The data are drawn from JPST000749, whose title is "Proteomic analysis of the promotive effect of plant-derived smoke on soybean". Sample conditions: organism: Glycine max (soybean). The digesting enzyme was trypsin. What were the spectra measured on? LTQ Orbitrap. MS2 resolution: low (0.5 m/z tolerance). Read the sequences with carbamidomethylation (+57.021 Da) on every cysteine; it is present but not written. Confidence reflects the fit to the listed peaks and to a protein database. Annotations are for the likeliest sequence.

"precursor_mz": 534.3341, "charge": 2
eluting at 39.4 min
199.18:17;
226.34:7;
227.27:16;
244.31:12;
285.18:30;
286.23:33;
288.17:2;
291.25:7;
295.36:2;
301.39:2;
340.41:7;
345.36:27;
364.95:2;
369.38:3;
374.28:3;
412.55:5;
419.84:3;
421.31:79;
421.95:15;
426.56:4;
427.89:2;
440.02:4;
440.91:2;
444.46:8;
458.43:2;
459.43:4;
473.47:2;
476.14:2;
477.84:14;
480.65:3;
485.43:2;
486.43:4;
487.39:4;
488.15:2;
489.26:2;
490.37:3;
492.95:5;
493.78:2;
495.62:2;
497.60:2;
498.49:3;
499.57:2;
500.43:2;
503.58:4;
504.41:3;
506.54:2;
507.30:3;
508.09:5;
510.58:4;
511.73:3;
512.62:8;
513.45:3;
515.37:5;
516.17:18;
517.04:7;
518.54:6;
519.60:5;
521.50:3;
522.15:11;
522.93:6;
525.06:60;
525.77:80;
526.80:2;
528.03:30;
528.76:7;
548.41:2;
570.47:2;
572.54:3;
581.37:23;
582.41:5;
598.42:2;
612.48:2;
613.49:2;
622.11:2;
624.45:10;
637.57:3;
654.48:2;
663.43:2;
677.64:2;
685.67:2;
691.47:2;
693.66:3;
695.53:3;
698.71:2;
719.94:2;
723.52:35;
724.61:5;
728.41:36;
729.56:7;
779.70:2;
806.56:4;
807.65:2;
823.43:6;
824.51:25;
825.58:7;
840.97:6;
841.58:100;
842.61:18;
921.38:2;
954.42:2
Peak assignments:
199.18	a2
227.27	b2
244.31	y2
340.41	b3
345.36	y3
421.31	y7 2+
444.46	y4
477.84	y8 2+
525.77	prec-H2O 2+
581.37	y5
582.41	y5 13C
624.45	b5
723.52	b6
724.61	b6 13C
728.41	y6
729.56	y6 13C
806.56	b7-H2O
807.65	b7-H2O 13C
824.51	b7
825.58	b7 13C
841.58	y7
842.61	y7 13C
Putative IDs: {"LILFHVTPK": "confident, 99%"}
Formula: C53H86N12O11 | Precursor error: -0.2 ppm | Intensity explained: 56% | Bond coverage: 7 of 8 | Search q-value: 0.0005